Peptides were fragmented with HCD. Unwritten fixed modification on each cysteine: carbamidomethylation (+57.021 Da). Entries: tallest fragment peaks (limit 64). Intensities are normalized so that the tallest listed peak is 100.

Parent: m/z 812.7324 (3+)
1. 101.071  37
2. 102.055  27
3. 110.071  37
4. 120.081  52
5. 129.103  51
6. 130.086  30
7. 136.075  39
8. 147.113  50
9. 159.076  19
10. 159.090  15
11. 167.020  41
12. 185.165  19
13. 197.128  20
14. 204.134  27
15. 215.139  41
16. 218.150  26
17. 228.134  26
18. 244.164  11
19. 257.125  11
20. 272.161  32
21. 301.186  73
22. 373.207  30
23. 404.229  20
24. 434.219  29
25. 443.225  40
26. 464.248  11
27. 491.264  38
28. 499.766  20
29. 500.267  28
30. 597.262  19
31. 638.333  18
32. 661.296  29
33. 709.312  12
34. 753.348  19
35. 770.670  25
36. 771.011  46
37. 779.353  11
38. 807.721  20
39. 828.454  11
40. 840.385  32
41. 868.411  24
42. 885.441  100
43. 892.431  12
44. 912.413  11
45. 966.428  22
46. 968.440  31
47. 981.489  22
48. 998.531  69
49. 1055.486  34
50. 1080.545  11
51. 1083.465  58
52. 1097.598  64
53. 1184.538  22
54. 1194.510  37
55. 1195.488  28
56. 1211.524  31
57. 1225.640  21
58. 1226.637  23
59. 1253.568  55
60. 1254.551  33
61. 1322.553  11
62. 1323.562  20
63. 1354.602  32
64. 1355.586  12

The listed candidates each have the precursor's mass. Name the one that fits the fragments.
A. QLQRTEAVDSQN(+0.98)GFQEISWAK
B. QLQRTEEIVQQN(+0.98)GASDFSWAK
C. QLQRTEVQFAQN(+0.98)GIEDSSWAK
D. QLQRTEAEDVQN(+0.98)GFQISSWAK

Answer: B

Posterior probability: 0.99
Peaks accounted for: 147.11 y(1) | 218.15 y(2) | 404.23 y(3) | 491.26 y(4) | 638.33 y(5) | 753.35 y(6) | 840.39 y(7) | 968.44 y(9) | 1083.47 y(10) | 1211.52 y(11) | 885.44 b(7) | 443.23 b(7)++ | 998.53 b(8) | 499.77 b(8)++ | 1097.60 b(9) | 1225.64 b(10) | 129.10 y(1)-H2O | 130.09 y(1)-NH3 | 1194.51 y(11)-NH3 | 597.26 y(11)-H2O++ | 1322.55 y(12)-NH3 | 661.30 y(12)-H2O++ | 868.41 b(7)-NH3 | 434.22 b(7)-H2O++ | 981.49 b(8)-NH3 | 101.07 a(1) | 159.08 internal AS | 228.13 internal VQ | 257.13 internal QQ | 102.06 immonium E | 120.08 immonium F | 159.09 immonium W | 1226.64 b(10) 13C